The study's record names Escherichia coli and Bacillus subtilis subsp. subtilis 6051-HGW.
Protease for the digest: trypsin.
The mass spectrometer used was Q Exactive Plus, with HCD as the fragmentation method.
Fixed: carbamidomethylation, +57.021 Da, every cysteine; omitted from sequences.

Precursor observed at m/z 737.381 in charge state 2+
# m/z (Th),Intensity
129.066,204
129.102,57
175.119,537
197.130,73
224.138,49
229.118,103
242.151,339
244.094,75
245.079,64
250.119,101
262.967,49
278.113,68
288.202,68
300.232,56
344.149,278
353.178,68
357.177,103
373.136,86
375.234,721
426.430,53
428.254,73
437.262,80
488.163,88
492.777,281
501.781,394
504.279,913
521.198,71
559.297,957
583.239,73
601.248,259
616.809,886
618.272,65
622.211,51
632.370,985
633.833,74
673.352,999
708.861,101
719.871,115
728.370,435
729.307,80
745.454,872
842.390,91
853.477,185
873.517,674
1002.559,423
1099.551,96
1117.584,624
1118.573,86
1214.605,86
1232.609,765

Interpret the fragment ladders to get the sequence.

The 2+ precursor at m/z 737.381 corresponds to a neutral mass of 1472.747 Da.

y series, C-terminal residue first, counted from water plus a proton (19.018):
y1 175.119: +156.101 = R
y2 288.202: +113.083 = L/I
y3 375.234: +87.032 = S
y4 504.279: +129.045 = E
y5 632.370: +128.091 = K
y6 745.454: +113.084 = L/I
y7 873.517: +128.063 = Q
y8 1002.559: +129.042 = E
y9 1117.584: +115.025 = D
y10 1232.609: +115.025 = D
The last y ion falls 241.15 short of MH+, which corresponds to a gap (could be L/I + Q, in either order)

From a start of one proton (1.007), the b ions read from the N-terminal end:
b? 129.066: +128.059 = a gap (could be Q, or A + G, in either order)
b? 242.151: +113.085 = L/I
b? 357.177: +115.026 = D
b? 601.248: +244.071 = a gap (could be D + E, or M(+15.99) + P, in either order)
b? 729.307: +128.059 = Q
b? 842.390: +113.083 = L/I

Putting the steps together: (128.059 Da)LDDEQLKESLR. This is not a full sequence. Each L may be isoleucine.

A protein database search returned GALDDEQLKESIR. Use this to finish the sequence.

The gap of 128.059 is GA, calculated 128.059.
Whole peptide: calculated 1472.747 Da, measured 1472.747.

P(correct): 99%
Assignments: 129.066 is b2, 175.119 is y1, 224.138 is b3-H2O, 229.118 is internal LD, 242.151 is b3, 245.079 is internal DE, 288.202 is y2, 357.177 is b4, 373.136 is internal DEQ, 375.234 is y3, 428.254 is y7-H2O^2+, 437.262 is y7^2+, 488.163 is internal DDEQ, 492.777 is y8-H2O^2+, 501.781 is y8^2+, 504.279 is y4, 559.297 is y9^2+, 583.239 is b6-H2O, 601.248 is b6, 616.809 is y10^2+, 632.370 is y5, 673.352 is y11^2+, 728.370 is precursor-H2O^2+, 729.307 is b7, 745.454 is y6, 842.390 is b8, 873.517 is y7, 1002.559 is y8, 1117.584 is y9, 1214.605 is y10-H2O, 1232.609 is y10